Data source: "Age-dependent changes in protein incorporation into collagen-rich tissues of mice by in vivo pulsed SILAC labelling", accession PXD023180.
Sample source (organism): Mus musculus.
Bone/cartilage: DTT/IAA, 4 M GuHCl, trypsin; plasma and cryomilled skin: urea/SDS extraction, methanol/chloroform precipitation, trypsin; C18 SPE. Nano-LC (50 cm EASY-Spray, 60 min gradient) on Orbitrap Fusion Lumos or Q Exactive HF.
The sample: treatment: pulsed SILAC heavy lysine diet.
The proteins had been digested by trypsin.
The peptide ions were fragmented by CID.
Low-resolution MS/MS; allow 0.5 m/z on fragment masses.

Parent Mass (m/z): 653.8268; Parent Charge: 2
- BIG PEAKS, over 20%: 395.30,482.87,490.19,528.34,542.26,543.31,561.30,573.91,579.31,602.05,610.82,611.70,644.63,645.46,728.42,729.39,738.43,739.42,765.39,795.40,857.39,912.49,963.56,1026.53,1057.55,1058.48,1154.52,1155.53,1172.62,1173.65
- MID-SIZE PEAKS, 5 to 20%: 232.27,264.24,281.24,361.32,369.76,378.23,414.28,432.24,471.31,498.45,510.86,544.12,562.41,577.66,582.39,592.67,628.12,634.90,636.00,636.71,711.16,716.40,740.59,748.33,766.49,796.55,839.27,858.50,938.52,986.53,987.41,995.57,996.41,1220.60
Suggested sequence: K[+6.0201]DAEEWFNQK[+6.0201]
Confidence: high, 99%
Could also be: none
Modifications: a heavy SILAC label on K1 and a heavy SILAC label on K10
Elemental formula: C46[13C]12H83N15O19
Precursor error: -0.1 ppm
Backbone bonds with an ion: 9 of 9
From protein: Keratin, type I cytoskeletal 10 (Krt10, P02535)
Residues: 332-341
Organism: Mus musculus
Precursor neutral mass: 1305.639 Da
Residues whose order the peaks leave open: none
Labelled peaks: y2 at 281.24 | y3 at 395.30 | y4 at 542.26 | y5 at 728.42 | y6 at 857.39 | y7 at 986.53 | y8 at 1057.55 | y9 at 1172.62 | b5 at 579.31 | b6 at 765.39 | b7 at 912.49 | b8 at 1026.53 | b9 at 1154.52 | y2-NH3 at 264.24 | y3-NH3 at 378.23 | y9-NH3 at 1155.53 | b2-H2O at 232.27 | b4-H2O at 432.24 | b5-H2O at 561.30 | b6-NH3 at 748.33 | y4 M+1 at 543.31 | b5-H2O M+1 at 562.41 | y5 M+1 at 729.39 | b6 M+1 at 766.49 | y6 M+1 at 858.50 | y8 M+1 at 1058.48 | y9 M+1 at 1173.65